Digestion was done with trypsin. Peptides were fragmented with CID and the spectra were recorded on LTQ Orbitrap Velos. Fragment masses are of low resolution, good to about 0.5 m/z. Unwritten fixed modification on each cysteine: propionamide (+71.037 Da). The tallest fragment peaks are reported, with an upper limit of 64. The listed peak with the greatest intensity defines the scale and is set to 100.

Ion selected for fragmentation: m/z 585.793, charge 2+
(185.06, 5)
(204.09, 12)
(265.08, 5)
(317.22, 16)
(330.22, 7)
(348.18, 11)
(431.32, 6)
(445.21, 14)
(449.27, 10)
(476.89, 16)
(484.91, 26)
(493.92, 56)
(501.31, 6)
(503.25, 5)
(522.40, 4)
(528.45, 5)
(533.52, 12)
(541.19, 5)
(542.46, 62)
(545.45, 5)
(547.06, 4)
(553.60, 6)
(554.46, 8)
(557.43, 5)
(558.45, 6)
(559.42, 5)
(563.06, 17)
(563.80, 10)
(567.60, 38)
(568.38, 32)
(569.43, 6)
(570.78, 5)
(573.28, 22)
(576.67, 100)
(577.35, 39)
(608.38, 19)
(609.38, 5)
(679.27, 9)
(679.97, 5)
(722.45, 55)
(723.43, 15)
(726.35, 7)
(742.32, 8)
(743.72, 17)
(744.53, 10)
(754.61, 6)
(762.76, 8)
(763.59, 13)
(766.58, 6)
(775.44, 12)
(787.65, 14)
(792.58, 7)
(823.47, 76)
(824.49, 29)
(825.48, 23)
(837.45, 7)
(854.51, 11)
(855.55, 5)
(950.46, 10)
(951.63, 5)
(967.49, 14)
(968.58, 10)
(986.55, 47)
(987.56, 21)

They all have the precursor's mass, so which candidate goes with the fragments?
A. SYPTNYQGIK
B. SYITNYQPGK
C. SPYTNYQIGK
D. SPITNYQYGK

Choose C, SPYTNYQIGK. b and y ions with a match: 11 for A, 4 for B, 16 for C and 6 for D.

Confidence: probable
Alternative assignments: SPYTNYQLGK - outside chance
Marked peaks, assuming the first: y2 at 204.09, y3 at 317.22, y4 at 445.21, y5 at 608.38, y6 at 722.45, y7 at 823.47, y8 at 986.55, y8++ at 493.92, y9++ at 542.46, b2 at 185.06, b3 at 348.18, b4 at 449.27, b6 at 726.35, b7 at 854.51, b8 at 967.49, y8-H2O++ at 484.91, b3-H2O at 330.22, b4-H2O at 431.32, b7-NH3 at 837.45, b8-NH3 at 950.46, parent-H2O++ at 576.67, y5 isotope at 609.38, y6 isotope at 723.43, y7 isotope at 824.49, b7 isotope at 855.55, b8-NH3 isotope at 951.63, b8 isotope at 968.58, y8 isotope at 987.56